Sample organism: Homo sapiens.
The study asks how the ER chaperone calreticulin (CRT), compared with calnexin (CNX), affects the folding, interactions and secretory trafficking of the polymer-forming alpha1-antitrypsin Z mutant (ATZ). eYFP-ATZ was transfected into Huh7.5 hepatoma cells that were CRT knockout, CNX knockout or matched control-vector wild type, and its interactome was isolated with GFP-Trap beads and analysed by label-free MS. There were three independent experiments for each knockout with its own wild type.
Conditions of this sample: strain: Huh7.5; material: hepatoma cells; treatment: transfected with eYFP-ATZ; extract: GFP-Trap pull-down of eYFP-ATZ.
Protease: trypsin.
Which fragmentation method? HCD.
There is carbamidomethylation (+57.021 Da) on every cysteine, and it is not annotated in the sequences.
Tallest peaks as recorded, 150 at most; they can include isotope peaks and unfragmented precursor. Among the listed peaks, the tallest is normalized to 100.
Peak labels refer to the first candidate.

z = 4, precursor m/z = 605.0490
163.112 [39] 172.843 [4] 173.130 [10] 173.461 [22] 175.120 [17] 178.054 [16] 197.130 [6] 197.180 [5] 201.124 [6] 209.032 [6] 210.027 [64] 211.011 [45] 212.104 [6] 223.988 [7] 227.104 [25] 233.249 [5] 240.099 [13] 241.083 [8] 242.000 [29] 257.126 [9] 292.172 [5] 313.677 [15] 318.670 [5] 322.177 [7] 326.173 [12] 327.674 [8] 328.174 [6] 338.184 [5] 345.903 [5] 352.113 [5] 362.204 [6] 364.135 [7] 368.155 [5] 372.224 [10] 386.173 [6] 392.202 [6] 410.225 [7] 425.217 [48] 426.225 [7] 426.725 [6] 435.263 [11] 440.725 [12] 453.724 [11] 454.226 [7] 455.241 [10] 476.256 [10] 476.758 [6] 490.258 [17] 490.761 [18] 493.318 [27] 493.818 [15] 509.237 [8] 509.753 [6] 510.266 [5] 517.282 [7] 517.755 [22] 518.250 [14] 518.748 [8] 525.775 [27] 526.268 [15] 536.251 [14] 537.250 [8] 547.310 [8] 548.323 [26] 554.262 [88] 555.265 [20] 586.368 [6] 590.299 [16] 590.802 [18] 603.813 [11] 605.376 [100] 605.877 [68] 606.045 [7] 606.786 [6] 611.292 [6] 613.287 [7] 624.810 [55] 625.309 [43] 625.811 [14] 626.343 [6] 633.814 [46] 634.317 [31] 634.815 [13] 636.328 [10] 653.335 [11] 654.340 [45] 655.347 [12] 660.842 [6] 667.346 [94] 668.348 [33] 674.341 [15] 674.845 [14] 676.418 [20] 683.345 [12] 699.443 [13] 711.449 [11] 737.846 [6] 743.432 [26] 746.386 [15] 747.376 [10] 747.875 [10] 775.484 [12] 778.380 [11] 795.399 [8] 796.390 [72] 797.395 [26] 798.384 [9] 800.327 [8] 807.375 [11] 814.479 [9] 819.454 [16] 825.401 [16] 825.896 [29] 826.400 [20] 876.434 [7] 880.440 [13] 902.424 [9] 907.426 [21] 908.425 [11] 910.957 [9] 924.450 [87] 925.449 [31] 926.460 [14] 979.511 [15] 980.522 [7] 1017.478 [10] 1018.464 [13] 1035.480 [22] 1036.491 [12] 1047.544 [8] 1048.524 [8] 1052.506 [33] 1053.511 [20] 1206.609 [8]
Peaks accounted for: 175.120 (y1 +R) | 338.184 (y2 +Y) | 425.217 (y3 +S) | 554.262 (y4 +E) | 667.346 (y5 +L) | 796.390 (y6 +E) | 924.450 (y7 +Q) | 1052.506 (y8 +Q) | 654.340 (b6) | 327.674 (b6^2) | 880.440 (b8 +PE) | 440.725 (b8^2) | 979.511 (b9 +V) | 490.258 (b9^2) | 525.775 (b10^2 +A) | 590.299 (b11^2 +E) | 633.814 (b12^2 +S) | 683.345 (b13^2 +V) | 747.376 (b14^2 +Q) | 536.251 (y4-H2O) | 778.380 (y6-H2O) | 907.426 (y7-NH3) | 453.724 (y7-H2O^2) | 1035.480 (y8-NH3) | 517.755 (y8-H2O^2) | 611.292 (y10-NH3^2) | 825.401 (y14-NH3^2) | 392.202 (b4-H2O) | 636.328 (b6-H2O) | 318.670 (b6-H2O^2) | 624.810 (b12-H2O^2) | 674.341 (b13-H2O^2) | 626.343 (a6) | 227.104 (int PE) | 257.126 (int QQ) | 326.173 (int PEV) | 613.287 (int PEVAES) | 328.174 (b6^2+i) | 426.225 (y3+i) | 454.226 (y7-H2O^2+i) | 490.761 (b9^2+i) | 537.250 (y4-H2O+i) | 555.265 (y4+i) | 590.802 (b11^2+i) | 625.309 (b12-H2O^2+i) | 625.811 (b12-H2O^2+2i) | 634.317 (b12^2+i) | 634.815 (b12^2+2i) | 655.347 (b6+i) | 668.348 (y5+i) | 674.845 (b13-H2O^2+i) | 747.875 (b14^2+i) | 797.395 (y6+i) | 825.896 (y14-NH3^2+i) | 826.400 (y14-NH3^2+2i) | 908.425 (y7-NH3+i) | 925.449 (y7+i) | 926.460 (y7+2i) | 980.522 (b9+i) | 1036.491 (y8-NH3+i) | 1053.511 (y8+i)
Possible peptides:
- HKGSPFPEVAESVQQELESYR (confident, 99%)
Modified residues: none | Molecular formula: C106H161N29O36 | Monoisotopic mass: 2416.1659 Da | Bond coverage: 14 of 20 | Taxon: Homo sapiens | Residues the ladder does not order: H1-F6, P7-E8